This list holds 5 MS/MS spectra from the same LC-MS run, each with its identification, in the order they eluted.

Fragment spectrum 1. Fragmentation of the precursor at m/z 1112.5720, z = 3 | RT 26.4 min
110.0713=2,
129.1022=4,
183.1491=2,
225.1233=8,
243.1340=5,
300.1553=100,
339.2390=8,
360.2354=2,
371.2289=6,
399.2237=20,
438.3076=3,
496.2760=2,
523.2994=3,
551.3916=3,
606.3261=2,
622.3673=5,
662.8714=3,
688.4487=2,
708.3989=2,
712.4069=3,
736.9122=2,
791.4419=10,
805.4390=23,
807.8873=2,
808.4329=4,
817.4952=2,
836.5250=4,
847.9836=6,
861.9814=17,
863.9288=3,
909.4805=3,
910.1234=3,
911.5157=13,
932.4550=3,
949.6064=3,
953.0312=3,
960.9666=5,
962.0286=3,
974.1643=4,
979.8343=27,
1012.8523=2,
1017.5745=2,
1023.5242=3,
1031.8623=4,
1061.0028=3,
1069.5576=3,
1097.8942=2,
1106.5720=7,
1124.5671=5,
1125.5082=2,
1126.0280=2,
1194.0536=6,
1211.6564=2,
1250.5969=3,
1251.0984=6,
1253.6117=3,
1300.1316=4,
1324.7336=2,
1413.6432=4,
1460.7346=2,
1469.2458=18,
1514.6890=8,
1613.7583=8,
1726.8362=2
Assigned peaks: 110.07 -> imm H, 129.10 -> y1-H2O, 225.12 -> b2-H2O, 243.13 -> b2, 300.16 -> b3, 339.24 -> int(PIK), 360.24 -> y3, 371.23 -> a4, 399.22 -> b4, 438.31 -> int(VPIK), 496.28 -> b5, 523.30 -> y4, 551.39 -> int(PIKVL), 622.37 -> y5, 688.45 -> int(PIKVLH), 708.40 -> b13 2+, 736.91 -> b14 2+, 805.44 -> b15 2+, 808.43 -> y7, 836.53 -> b8, 861.98 -> b16 2+, 863.93 -> y15 2+, 909.48 -> y8, 911.52 -> b17 2+, 932.46 -> y16 2+, 949.61 -> b9, 953.03 -> b18-H2O 2+, 960.97 -> y17 2+, 1012.85 -> y27 3+, 1023.52 -> y9, 1031.86 -> y28 3+, 1061.00 -> y19 2+, 1069.56 -> y29 3+, 1106.57 -> b20 2+, 1124.57 -> y10, 1194.05 -> y21 2+, 1250.60 -> y22 2+, 1251.10 -> y22 2+ isotope, 1253.61 -> y11, 1300.13 -> y23 2+, 1413.64 -> y12, 1460.73 -> y26-NH3 2+, 1469.25 -> y26 2+, 1514.69 -> y13, 1613.76 -> y14, 1726.84 -> y15
Candidate: [Acetyl]-SIGVPIKVLHEAEGHIVTC[Carbamidomethyl]ETNTGEVYRGK
ID confidence: confident, 99%
Precursor mass error: -1.1 ppm
Bond coverage: 23 of 29
Observed mass: 3334.694 Da
Residues the ladder does not order: I6-K7, H10-E11, A12-E13, G24-E25, R28-K30

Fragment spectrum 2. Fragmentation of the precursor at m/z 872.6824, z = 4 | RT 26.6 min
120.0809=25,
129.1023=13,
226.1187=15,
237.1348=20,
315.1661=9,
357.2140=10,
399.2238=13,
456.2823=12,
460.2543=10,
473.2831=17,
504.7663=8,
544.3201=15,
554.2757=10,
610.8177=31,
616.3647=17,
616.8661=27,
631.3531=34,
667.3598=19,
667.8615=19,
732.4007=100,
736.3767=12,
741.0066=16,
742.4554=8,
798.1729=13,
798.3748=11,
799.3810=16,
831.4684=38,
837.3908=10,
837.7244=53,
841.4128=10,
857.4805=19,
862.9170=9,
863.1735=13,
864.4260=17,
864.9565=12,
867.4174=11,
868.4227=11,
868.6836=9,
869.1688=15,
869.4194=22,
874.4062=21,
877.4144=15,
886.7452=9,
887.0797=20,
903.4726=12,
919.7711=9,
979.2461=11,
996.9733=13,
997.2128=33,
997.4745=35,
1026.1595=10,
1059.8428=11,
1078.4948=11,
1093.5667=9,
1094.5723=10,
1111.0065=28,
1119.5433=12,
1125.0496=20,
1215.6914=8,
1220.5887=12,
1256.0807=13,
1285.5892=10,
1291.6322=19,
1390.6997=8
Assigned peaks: 120.08 -> imm F, 237.13 -> b2, 315.17 -> int(EKG), 473.28 -> y4, 544.32 -> y5, 554.28 -> b11 2+, 610.82 -> b12 2+, 631.35 -> y6, 667.36 -> b13 2+, 667.86 -> b13 2+ isotope, 732.40 -> y7, 831.47 -> y8, 837.39 -> b23 3+, 868.42 -> precursor-NH3 4+, 1093.57 -> y10, 1094.57 -> y10 isotope
Candidate: VHLAEKGDGAELIWDKDDPSAM[Oxidation]DFVTSAANLR
ID confidence: probable, 90%
Precursor mass error: +8.0 ppm
Bond coverage: 11 of 31
Observed mass: 3486.700 Da
Residues the ladder does not order: V1-H2, L3-E11, W14-M22, A29-R32

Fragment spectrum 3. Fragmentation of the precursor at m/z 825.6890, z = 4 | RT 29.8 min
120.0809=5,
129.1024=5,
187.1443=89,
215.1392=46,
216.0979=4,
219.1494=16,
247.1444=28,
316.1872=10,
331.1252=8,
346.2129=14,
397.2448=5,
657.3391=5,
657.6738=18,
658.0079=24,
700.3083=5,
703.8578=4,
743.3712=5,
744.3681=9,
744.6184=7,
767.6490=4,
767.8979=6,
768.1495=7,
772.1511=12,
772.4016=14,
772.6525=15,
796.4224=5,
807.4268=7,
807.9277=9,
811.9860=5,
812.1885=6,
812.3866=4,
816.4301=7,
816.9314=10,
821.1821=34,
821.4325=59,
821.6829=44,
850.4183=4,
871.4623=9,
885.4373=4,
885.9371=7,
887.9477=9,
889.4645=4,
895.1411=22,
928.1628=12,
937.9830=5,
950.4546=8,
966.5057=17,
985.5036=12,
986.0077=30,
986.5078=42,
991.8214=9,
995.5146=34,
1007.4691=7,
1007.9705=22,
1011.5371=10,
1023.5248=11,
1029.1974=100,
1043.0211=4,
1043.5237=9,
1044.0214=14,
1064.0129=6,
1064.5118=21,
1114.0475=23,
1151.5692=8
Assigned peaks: 187.14 -> a2, 215.14 -> b2, 316.19 -> b3, 743.37 -> y6-NH3, 772.15 -> y27 4+, 772.40 -> y27 4+ isotope, 772.65 -> y27 4+ 2nd isotope, 821.18 -> precursor-H2O 4+, 821.43 -> precursor-NH3 4+, 821.68 -> precursor-NH3 4+ isotope, 871.46 -> y22 3+, 895.14 -> y23 3+, 928.16 -> y24 3+, 966.51 -> y25 3+, 986.51 -> b10, 995.51 -> y26 3+, 1029.20 -> y27 3+, 1043.02 -> b19 2+, 1043.52 -> b19 2+ isotope, 1044.02 -> b19 2+ 2nd isotope
Candidate: TLTSDVANLANEKEELNNKLKDVQEQLSR
ID confidence: probable, 90%
Precursor mass error: +8.0 ppm
Bond coverage: 8 of 28
Observed mass: 3298.727 Da
Residues the ladder does not order: T1-L2, N8-A10, N11-K19, L20-R29

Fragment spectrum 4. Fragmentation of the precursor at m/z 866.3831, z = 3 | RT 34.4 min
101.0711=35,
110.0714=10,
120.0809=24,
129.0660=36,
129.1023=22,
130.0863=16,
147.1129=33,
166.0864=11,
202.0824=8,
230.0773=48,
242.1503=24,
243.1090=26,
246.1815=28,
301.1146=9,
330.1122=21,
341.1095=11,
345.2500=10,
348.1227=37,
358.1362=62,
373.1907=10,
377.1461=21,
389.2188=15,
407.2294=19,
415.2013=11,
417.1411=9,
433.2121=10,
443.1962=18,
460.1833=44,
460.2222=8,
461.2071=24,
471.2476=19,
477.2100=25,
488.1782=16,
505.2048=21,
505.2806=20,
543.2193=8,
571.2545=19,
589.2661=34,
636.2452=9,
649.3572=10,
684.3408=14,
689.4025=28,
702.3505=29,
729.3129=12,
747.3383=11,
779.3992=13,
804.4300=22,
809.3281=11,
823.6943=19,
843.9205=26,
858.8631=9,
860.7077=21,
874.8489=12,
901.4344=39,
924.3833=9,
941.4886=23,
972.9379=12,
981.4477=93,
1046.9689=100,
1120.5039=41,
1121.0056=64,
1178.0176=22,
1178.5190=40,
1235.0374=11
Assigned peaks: 101.07 -> a2, 110.07 -> imm H, 120.08 -> imm F, 129.07 -> b2, 129.10 -> y1-H2O, 130.09 -> y1-NH3, 147.11 -> y1, 202.08 -> int(ND-CO), 230.08 -> int(ND), 243.11 -> b3, 246.18 -> y2, 301.11 -> int(AND), 341.11 -> b4-NH3, 345.25 -> y3, 358.14 -> b4, 373.19 -> int(LC[Carbamidomethyl]V), 377.15 -> int(NDF), 460.18 -> int(DALC[Carbamidomethyl]), 471.25 -> y8 2+, 477.21 -> a5, 488.18 -> b5-NH3, 505.20 -> b5, 505.28 -> y4, 636.25 -> b6, 649.36 -> y11 2+, 689.40 -> y6, 779.40 -> y13 2+, 804.43 -> y7, 823.69 -> y20 3+, 843.92 -> y14 2+, 860.71 -> precursor-NH3 3+, 901.43 -> y15 2+, 941.49 -> y8, 972.94 -> y16-NH3 2+, 981.45 -> y16 2+, 1046.97 -> y17 2+, 1120.50 -> y18 2+, 1121.01 -> y18 2+ isotope, 1178.02 -> y19 2+, 1178.52 -> y19 2+ isotope, 1235.04 -> y20 2+
Candidate: GANDFMC[Carbamidomethyl]DEMERSLHDALC[Carbamidomethyl]VVK
ID confidence: confident, 99%
Precursor mass error: +3.7 ppm
Bond coverage: 16 of 21
Observed mass: 2596.127 Da
Residues the ladder does not order: G1-A2, M10-E11, R12-L14, A17-L18

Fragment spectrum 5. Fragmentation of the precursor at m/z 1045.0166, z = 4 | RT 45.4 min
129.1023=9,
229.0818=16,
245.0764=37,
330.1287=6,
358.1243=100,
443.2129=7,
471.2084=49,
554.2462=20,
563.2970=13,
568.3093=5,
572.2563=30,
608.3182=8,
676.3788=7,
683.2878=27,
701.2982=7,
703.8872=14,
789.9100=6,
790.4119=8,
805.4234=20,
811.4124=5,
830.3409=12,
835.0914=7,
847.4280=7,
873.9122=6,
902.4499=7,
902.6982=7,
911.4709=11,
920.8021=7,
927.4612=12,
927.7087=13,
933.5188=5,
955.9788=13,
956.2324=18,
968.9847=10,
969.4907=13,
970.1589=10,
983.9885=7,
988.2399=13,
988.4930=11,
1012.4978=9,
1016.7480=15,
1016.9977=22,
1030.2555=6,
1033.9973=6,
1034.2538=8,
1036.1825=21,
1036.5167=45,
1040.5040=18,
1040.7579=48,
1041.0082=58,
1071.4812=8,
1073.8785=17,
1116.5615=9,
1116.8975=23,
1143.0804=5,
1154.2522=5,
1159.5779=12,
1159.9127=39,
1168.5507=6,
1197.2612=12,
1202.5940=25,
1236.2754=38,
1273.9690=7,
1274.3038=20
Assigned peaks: 563.30 -> y5, 568.31 -> y10 2+, 676.38 -> y6, 703.89 -> y13 2+, 789.91 -> y15 2+, 790.41 -> y15 2+ isotope, 805.42 -> y7, 847.43 -> y16 2+, 873.91 -> b15 2+, 911.47 -> y17 2+, 933.52 -> y8, 968.98 -> y18 2+, 969.49 -> y26 3+, 1012.50 -> y27 3+, 1034.00 -> y19-NH3 2+, 1036.18 -> y28 3+, 1036.52 -> y28 3+ isotope, 1040.50 -> precursor-H2O 4+, 1040.76 -> precursor-NH3 4+, 1041.01 -> precursor-NH3 4+ isotope, 1073.88 -> y29 3+, 1116.56 -> y30 3+, 1116.90 -> y30 3+ isotope, 1159.58 -> y31 3+, 1159.91 -> y31 3+ isotope, 1202.59 -> y32 3+, 1236.28 -> y33 3+, 1273.97 -> y34 3+, 1274.30 -> y34 3+ isotope
Candidate: [Carbamyl]-ADQLTEEQIAEFKEAFSLFDKDGDGTITTKELGTVMR
ID confidence: confident, 99%
Precursor mass error: +3.9 ppm
Bond coverage: 20 of 36
Observed mass: 4176.037 Da
Residues the ladder does not order: A1-Q3, F12-A15, F16-F19, G23-D24, G25-I27, G33-R37

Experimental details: Sample organism: Homo sapiens. The sample: clinical group: histologically normal; time: fetal; material: ovary; extract: basic reversed-phase peptide fractionation; method: basic reversed-phase fractionation, LTQ Orbitrap Velos; fraction: 21. Proteins were subjected to digestion with trypsin. The spectra were recorded with HCD fragmentation.